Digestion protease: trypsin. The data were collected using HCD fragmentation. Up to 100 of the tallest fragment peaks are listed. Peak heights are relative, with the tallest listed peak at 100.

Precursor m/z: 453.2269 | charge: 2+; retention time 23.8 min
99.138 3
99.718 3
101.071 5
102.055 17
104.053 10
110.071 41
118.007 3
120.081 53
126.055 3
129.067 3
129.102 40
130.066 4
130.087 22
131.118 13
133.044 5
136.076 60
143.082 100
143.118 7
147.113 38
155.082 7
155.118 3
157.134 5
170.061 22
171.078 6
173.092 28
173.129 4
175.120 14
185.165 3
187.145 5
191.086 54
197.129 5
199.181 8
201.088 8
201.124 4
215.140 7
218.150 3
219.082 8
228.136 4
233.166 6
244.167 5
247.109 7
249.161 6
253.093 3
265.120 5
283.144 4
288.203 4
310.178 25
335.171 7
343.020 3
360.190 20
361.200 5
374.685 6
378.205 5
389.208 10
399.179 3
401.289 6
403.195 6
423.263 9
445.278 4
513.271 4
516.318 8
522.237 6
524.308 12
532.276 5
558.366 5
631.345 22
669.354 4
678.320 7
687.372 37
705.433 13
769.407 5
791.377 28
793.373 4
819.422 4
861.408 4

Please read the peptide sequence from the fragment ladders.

A precursor at m/z 453.2269 with charge 2+ means a neutral mass of 904.439 Da.

y-ion series, C-terminus onward, starting at 19.018 (water plus a proton):
y1 147.113: +128.095 = K
y2 310.178: +163.065 = Y
y3 423.263: +113.085 = L/I
y4 524.308: +101.045 = T
y5 687.372: +163.064 = Y
Remainder from the last y ion to MH+: 218.07 = perhaps A + M(+15.99), or M + S (order unknown)

So far the sequence reads (218.07 Da)YTLYK, with masses in place of the unread parts. Each L may be isoleucine.

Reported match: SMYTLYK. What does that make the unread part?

218.07: SM, 218.073 by calculation
The peptide's calculated mass is 904.436 Da.

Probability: 0.98
Fragment assignments: 136.08 (imm. Y), 191.09 (a2), 129.10 (y1-H2O), 147.11 (y1), 687.37 (y5), 310.18 (y2), 130.09 (y1-NH3), 360.19 (internal YTL-H2O), 524.31 (y4), 104.05 (imm. M), 423.26 (y3), 219.08 (b2), 378.21 (internal YTL), 669.35 (y5-H2O)